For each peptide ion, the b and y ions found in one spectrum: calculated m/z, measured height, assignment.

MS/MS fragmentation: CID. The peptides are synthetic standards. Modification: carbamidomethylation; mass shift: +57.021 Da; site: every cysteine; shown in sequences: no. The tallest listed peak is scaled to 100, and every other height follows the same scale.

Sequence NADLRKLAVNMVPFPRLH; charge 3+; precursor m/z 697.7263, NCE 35
213.13	1	y3++
269.16	1	y2
301.11	2	b3
335.20	1	y5++
383.72	7	y6++
406.24	1	b7++
414.20	2	b4
425.26	1	y3
433.26	1	y7++
441.76	1	b8++
491.30	1	b9++
522.31	7	y4
548.32	4	b10++
570.30	4	b5
605.33	9	y10++
613.84	10	b11++
640.85	8	y11++
663.37	49	b12++
669.38	7	y5
697.39	1	y12++
698.39	1	b6
711.90	1	b13++
761.44	1	y13++
766.44	100	y6
785.43	1	b14++
811.48	4	b7
833.96	2	b15++
839.49	1	y14++
865.50	6	y7
882.52	3	b8
896.03	2	y15++
953.55	2	y16++
968.55	4	b17++
981.58	4	b9
989.06	1	y17++
996.54	2	y8
1095.63	1	b10
1110.59	2	y9
1209.66	1	y10
1226.67	1	b11
1280.69	1	y11
1325.74	3	b12

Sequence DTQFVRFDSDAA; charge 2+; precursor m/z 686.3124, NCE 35
217.08	1	b2
276.12	1	y3
345.14	4	b3
363.15	2	y4
374.19	1	b6++
478.18	1	y5
492.21	6	b4
505.24	1	b8++
514.25	1	y9++
548.76	2	b9++
578.28	5	y10++
591.28	9	b5
606.27	14	b10++
625.25	7	y6
628.80	2	y11++
641.79	100	b11++
747.38	10	b6
781.35	19	y7
880.42	9	y8
894.45	6	b7
1009.47	13	b8
1027.48	8	y9
1096.51	4	b9
1155.54	1	y10
1211.53	7	b10
1256.59	1	y11
1282.57	1	b11

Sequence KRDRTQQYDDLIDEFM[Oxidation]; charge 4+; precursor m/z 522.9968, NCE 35
166.05	4	y1
186.12	1	b4+++
262.48	1	b6+++
285.20	1	b2
305.17	1	b7+++
313.12	9	y2
329.19	1	b5++
359.52	1	b8+++
393.22	1	b6++
397.87	2	b9+++
400.23	1	b3
436.21	12	b10+++
442.16	2	y3
457.25	2	b7++
473.90	63	b11+++
511.60	24	b12+++
549.94	7	b13+++
556.33	1	b4
557.19	37	y4
592.96	11	b14+++
596.30	3	b9++
641.98	20	b15+++
653.81	32	b10++
654.30	32	y15+++
657.38	1	b5
670.28	24	y5
710.35	100	b11++
766.89	2	b12++
783.36	1	y6
785.44	1	b6
824.41	1	b13++
845.37	1	y13++
888.93	4	b14++
898.39	1	y7
913.50	1	b7
962.46	1	b15++
1013.41	1	y8
1191.59	1	b9
1304.54	1	y10
1419.70	1	b11

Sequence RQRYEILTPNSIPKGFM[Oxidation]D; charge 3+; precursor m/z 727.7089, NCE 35
221.14	1	b3++
281.08	6	y2
285.17	1	b2
302.67	1	b4++
307.14	1	y5++
367.19	13	b5++
412.20	1	y7++
423.73	5	b6++
428.15	2	y3
441.27	1	b3
455.72	1	y8++
480.27	9	b7++
485.17	5	y4
512.74	1	y9++
530.80	29	b8++
561.27	4	y10++
579.32	8	b9++
604.33	3	b4
611.79	3	y11++
613.27	6	y5
636.35	11	b10++
668.33	12	y12++
679.86	49	b11++
710.32	70	y6
733.37	2	b5
736.40	100	b12++
784.93	7	b13++
789.40	1	y14++
823.40	6	y7
846.46	3	b6
848.98	42	b14++
877.49	12	b15++
910.43	4	y8
951.02	22	b16++
959.54	4	b7
1024.48	3	y9
1024.54	3	b17++
1060.59	1	b8
1121.53	10	y10
1157.64	1	b9
1222.58	2	y11
1271.69	1	b10
1335.66	1	y12
1358.72	1	b11
1448.75	1	y13
1471.80	1	b12
1577.79	1	y14
1740.85	1	y15

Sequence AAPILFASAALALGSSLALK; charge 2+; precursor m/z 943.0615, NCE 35
331.23	10	y3
353.22	2	b4
444.32	10	y4
466.30	7	b5
531.35	40	y5
601.36	2	y13++
613.37	18	b6
618.38	44	y6
675.40	100	y7
684.41	31	b7
771.44	37	b8
788.49	59	y8
823.50	1	y17++
842.48	34	b9
859.52	76	y9
872.02	48	y18++
907.54	2	y19++
913.51	41	b10
972.61	47	y10
1026.60	53	b11
1043.65	52	y11
1097.64	59	b12
1114.68	62	y12
1201.72	55	y13
1210.72	67	b13
1267.74	48	b14
1272.75	28	y14
1354.77	38	b15
1419.82	22	y15
1441.80	5	b16
1532.90	7	y16
1554.89	7	b17
1625.93	16	b18
1645.99	1	y17
1739.01	20	b19

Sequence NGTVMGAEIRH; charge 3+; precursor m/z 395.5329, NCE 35
156.08	20	y1
172.07	9	b2
213.13	12	y3++
273.12	7	b3
277.66	5	y4++
312.18	3	y2
313.17	5	y5++
341.69	41	y6++
372.19	19	b4
407.21	67	y7++
425.26	6	y3
456.74	100	y8++
503.23	1	b5
507.26	46	y9++
515.26	7	b10++
535.77	45	y10++
554.30	6	y4
560.25	1	b6
625.34	1	y5
631.29	1	b7
682.36	3	y6
760.33	1	b8
813.40	1	y7
873.41	1	b9

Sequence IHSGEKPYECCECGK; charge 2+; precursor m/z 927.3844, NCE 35
338.18	4	b3
364.16	6	y3
395.20	1	b4
456.73	1	b8++
493.21	3	y4
521.25	1	b9++
524.25	17	b5
601.27	1	b10++
601.72	1	y9++
652.34	24	b6
653.24	9	y5
665.76	5	y10++
730.29	1	y11++
745.81	3	b12++
749.39	1	b7
758.80	3	y12++
802.31	62	y13++
813.27	20	y6
825.82	9	b13++
854.33	9	b14++
870.84	30	y14++
912.46	8	b8
942.31	9	y7
1041.50	12	b9
1105.37	3	y8
1201.53	5	b10
1202.43	100	y9
1330.52	20	y10
1361.56	2	b11
1459.57	2	y11
1490.60	12	b12
1516.59	16	y12
1603.62	23	y13
1650.63	1	b13
1707.66	1	b14